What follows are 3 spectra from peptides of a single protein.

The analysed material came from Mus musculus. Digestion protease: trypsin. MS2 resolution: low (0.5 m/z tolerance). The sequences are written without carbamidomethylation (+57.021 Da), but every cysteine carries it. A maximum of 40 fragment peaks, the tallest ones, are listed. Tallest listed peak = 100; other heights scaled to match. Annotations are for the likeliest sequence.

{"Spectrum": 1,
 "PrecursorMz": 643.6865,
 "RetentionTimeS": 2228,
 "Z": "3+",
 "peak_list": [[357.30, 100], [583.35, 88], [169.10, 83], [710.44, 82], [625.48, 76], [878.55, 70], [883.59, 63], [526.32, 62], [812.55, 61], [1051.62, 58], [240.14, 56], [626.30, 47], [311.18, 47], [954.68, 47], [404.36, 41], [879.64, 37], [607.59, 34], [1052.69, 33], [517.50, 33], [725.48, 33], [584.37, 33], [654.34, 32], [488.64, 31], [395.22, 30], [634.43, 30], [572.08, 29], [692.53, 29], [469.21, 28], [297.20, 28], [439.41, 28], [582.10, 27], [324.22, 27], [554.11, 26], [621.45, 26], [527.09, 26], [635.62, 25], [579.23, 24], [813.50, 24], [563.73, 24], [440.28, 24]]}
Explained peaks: {"357.30": "y3", "404.36": "b9++", "488.64": "b11++", "526.32": "y11++", "583.35": "y5", "584.37": "y5 isotope", "621.45": "b7-H2O", "654.34": "y6", "710.44": "b8", "725.48": "y7", "812.55": "y8", "813.50": "y8 isotope", "878.55": "b10", "879.64": "b10 isotope", "883.59": "y9", "954.68": "y10", "1051.62": "y11", "1052.69": "y11 isotope"}
Best candidate: EAAKPAAAPAPAASAAPEPLK
Confidence in the match: 99%

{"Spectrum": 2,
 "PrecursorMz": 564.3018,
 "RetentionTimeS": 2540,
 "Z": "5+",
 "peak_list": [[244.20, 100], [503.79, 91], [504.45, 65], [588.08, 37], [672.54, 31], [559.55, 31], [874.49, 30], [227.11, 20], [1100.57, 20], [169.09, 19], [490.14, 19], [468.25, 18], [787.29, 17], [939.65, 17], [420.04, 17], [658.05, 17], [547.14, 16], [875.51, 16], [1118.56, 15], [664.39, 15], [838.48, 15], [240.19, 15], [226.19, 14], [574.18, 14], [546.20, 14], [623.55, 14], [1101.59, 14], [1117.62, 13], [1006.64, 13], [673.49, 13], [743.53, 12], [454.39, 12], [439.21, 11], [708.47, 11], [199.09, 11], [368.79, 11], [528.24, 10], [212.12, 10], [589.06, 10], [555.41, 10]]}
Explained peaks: {"226.19": "y2-H2O", "227.11": "y2-NH3", "240.19": "b2-H2O", "244.20": "y2", "420.04": "b9++", "454.39": "y8++", "468.25": "b10++", "503.79": "b11++", "528.24": "b5", "559.55": "y10++", "588.08": "b13++", "623.55": "b14++", "658.05": "b15-H2O++", "664.39": "y6", "672.54": "y12++", "743.53": "y14++", "787.29": "y15++", "838.48": "b9", "1006.64": "b11", "1100.57": "y10-NH3", "1101.59": "y10-NH3 isotope", "1117.62": "y10"}
Best candidate: KEAAKPAAAPAPAASAAPEPLKDSAFDPK
Confidence in the match: 99%

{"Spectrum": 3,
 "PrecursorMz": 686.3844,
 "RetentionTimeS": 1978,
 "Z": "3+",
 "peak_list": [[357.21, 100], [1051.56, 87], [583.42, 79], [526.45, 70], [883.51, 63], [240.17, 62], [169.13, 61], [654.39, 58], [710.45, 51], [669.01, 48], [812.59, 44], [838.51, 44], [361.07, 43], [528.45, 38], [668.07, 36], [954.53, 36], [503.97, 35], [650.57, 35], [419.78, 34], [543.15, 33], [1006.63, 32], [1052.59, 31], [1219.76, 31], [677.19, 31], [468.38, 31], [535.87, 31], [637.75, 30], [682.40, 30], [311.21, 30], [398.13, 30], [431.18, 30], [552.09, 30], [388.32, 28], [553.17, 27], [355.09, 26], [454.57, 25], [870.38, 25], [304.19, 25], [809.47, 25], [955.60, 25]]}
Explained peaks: {"240.17": "b2-H2O", "304.19": "b6-H2O++", "311.21": "b3-H2O", "357.21": "y3", "419.78": "b9++", "468.38": "b10++", "503.97": "b11++", "526.45": "y11++", "528.45": "b5", "552.09": "b12++", "583.42": "y5", "654.39": "y6", "812.59": "y8", "838.51": "b9", "883.51": "y9", "954.53": "y10", "955.60": "y10 isotope", "1006.63": "b11", "1051.56": "y11", "1052.59": "y11 isotope", "1219.76": "y13"}
Best candidate: KEAAKPAAAPAPAASAAPEPLK
Confidence in the match: 99%

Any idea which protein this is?
Myosin light chain 4 (Myl4, P09541).

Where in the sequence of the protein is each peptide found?
KEAAKPAAAPAPAASAAPEPLK (10-31), KEAAKPAAAPAPAASAAPEPLKDSAFDPK (10-38), EAAKPAAAPAPAASAAPEPLK (11-31).

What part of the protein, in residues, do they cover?
Coverage = 29/193 residues = 15%.